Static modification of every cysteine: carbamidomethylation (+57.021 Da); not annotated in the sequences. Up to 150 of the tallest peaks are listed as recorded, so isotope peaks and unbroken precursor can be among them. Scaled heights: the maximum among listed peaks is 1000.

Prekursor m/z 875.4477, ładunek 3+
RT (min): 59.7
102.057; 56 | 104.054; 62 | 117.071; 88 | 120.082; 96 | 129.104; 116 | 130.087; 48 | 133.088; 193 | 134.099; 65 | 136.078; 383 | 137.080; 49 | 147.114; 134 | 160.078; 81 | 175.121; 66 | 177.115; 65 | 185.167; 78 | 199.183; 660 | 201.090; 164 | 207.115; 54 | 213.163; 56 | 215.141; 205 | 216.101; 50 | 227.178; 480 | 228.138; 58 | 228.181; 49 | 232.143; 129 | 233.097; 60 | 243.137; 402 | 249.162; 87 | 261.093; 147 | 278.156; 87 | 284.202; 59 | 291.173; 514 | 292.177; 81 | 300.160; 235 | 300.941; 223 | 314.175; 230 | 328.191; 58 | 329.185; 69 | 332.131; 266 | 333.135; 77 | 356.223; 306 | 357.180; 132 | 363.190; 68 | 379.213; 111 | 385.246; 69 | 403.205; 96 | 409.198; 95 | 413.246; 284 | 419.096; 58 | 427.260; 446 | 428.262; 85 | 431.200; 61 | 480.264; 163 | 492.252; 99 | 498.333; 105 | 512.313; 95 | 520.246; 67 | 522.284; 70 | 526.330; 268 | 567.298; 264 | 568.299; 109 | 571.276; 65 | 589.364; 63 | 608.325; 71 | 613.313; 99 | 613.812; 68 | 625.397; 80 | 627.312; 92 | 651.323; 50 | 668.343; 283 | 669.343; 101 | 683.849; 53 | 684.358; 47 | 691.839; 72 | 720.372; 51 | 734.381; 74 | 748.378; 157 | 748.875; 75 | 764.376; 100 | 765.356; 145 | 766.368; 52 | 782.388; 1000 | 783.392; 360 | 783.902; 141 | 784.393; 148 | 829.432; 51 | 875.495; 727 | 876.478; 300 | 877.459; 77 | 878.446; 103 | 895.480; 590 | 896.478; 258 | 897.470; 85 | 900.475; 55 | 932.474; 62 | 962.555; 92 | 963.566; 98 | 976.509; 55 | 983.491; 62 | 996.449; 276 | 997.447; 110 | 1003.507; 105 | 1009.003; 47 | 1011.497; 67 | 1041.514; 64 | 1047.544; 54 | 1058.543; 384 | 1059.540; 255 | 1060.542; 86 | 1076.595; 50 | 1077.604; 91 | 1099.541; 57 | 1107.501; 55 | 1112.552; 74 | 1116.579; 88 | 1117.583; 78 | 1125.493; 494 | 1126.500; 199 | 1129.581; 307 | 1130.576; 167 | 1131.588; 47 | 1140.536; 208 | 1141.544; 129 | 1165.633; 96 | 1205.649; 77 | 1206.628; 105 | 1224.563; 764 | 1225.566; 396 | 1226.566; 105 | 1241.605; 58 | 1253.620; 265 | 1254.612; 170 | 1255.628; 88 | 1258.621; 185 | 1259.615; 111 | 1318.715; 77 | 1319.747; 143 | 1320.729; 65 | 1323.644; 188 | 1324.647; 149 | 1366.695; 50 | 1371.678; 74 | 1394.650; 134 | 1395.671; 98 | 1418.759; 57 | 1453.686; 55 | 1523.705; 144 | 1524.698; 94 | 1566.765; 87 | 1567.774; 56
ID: LENYFTKDEILEAYLNTSTFGR
Match confidence: 0.99
Elemental formula: C119H178N28O39
Mass error: +15.5 ppm
Share of listed intensity explained: 43%
Bonds covered: 17 of 21
From protein: Transglycosylase domain-containing protein (RAK27_06790, A0AAW9JXX1)
Protein positions: 394-415
Protein's organism: Carnobacterium maltaromaticum
Fragment assignments:
102.057,imm(E)
120.082,imm(F)
136.078,imm(Y)
137.080,imm(Y) 13C
175.121,y1
215.141,a2
232.143,y2
243.137,b2
314.175,internal-LEA
329.185,a3
356.223,internal-EIL
357.180,b3
379.213,y3
427.260,internal-ILEA
428.262,internal-ILEA 13C
480.264,y4
492.252,a4
520.246,b4
567.298,y5
568.299,y5 13C
627.312,b10^2
651.323,y6-NH3
668.343,y6
669.343,y6 13C
683.849,b11^2
734.381,y13-NH3^2
748.378,b12^2
748.875,b12^2 13C
764.376,y7-H2O
765.356,y7-NH3
782.388,y7
783.392,y7 13C
784.393,y7 13C2
877.459,y8-H2O
878.446,b7-H2O
895.480,y8
896.478,y8 13C
983.491,a8
1011.497,b8
1041.514,y9-NH3
1058.543,y9
1059.540,y9 13C
1060.542,y9 13C2
1112.552,y10-NH3
1129.581,y10
1130.576,y10 13C
1131.588,y10 13C2
1140.536,b9
1141.544,b9 13C
1241.605,y11-NH3
1253.620,b10
1258.621,y11
1259.615,y11 13C
1366.695,b11
1566.765,b13
1567.774,b13 13C
Probable co-eluting peptide: MEAVLENPYILITDK, charge 2, m/z 874.98; its peaks: y1 147.114, b2 261.093, b3 332.131, y3 363.190, b4 431.200, y5 589.364, y10 1205.649

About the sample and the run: Conditions of this sample: material: bacterial cells; medium: meat simulation medium; time: exponential growth phase. Enzymatic digestion was performed using trypsin. The peptide ions were fragmented by HCD; the mass spectrometer was Q Exactive HF-X.